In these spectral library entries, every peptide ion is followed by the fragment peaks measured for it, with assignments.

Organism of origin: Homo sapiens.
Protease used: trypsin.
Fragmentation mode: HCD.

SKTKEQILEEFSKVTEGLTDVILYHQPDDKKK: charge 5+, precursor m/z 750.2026
[101.071,9] (imm Q)
[102.055,9] (imm E)
[110.072,20] (imm H)
[119.086,7]
[120.081,38] (imm F)
[129.065,5]
[129.102,100] (y1-H2O)
[130.086,9] (y1-NH3)
[136.076,26] (imm Y)
[143.118,6] (internal GL-CO)
[147.113,17] (y1)
[159.092,6] (b3++)
[171.112,6] (internal GL)
[173.129,7] (internal VT-CO)
[175.119,7]
[183.149,5]
[187.108,7]
[197.128,6] (internal LT-H2O)
[199.108,6] (b2-NH3)
[199.180,6]
[201.123,6] (internal VT)
[215.139,8] (internal LT)
[216.134,17] (b2)
[217.082,6] (internal TD)
[227.102,5]
[243.134,7] (internal LE)
[249.159,6]
[257.196,6] (y2-H2O)
[259.090,5] (internal EE)
[266.125,5] (internal HQ)
[275.207,8] (y2)
[394.237,16]
[403.302,10] (y3)
[450.779,8]
[456.211,5] (internal PDDK)
[487.262,5]
[501.248,13]
[518.331,5] (y4)
[556.313,5] (b5-H2O)
[573.335,5]
[579.797,6] (y9++)
[584.305,6] (internal PDDKK)
[636.343,7] (y10++)
[692.882,9] (y11++)
[702.371,8] (b6)
[730.409,20] (y6)
[742.413,6] (y12++)
[799.931,6] (y13++)
[815.458,13] (b7)
[841.447,11] (y7-NH3)
[850.449,7] (y14++)
[858.460,5] (y7)
[926.508,5] (y16-H2O++)
[928.540,5] (b8)
[934.497,5]
[935.516,7] (y16++)
[940.496,5] (y24+++)
[968.510,7]
[995.527,10] (y8)
[1047.602,6]
[1050.553,6] (y18++)
[1158.589,8] (y9)
[1241.619,5]
[1272.666,5] (y22-NH3++)
Reliability: 0.99

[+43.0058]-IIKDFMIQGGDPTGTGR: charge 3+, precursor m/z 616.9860
[101.072,15] (imm Q)
[102.056,4]
[104.054,13] (imm M)
[110.072,6]
[120.082,20] (imm F)
[129.103,35] (a1)
[133.128,3]
[136.077,9]
[143.119,4]
[157.099,11] (b1)
[171.114,6] (internal PT-CO)
[173.130,8]
[175.120,8] (y1)
[185.130,4]
[186.089,4] (internal QG)
[187.109,23]
[199.109,3] (internal PT)
[199.182,7]
[201.125,5]
[215.104,9]
[227.177,5]
[232.142,3] (y2)
[235.109,15] (internal DF-CO)
[242.151,7] (internal IQ)
[263.105,17] (internal DF)
[270.182,5] (b2)
[294.184,4]
[294.661,24] (y6++)
[340.127,6]
[341.114,4]
[358.137,4] (internal QGGD)
[376.188,6]
[390.212,13] (y4)
[394.145,7] (internal DFM)
[464.224,7] (y10-H2O++)
[464.721,7]
[491.260,16] (y5)
[513.306,6] (b4)
[522.242,14] (internal KDFM)
[570.304,6] (y6-H2O)
[571.295,4]
[588.314,100] (y6)
[607.339,4]
[625.857,5]
[635.326,28]
[660.377,16] (b5)
[703.333,6]
[718.399,12]
[724.408,4]
[748.410,24]
[760.357,9] (y8)
[774.398,4] (b6-NH3)
[782.920,7]
[787.472,11]
[791.418,17] (b6)
[817.384,56] (y9)
[818.403,32]
[818.938,23]
[819.958,7]
[858.512,14]
[861.493,3]
[876.474,4]
[928.414,11] (y10-NH3)
[945.444,18] (y10)
Reliability: 0.99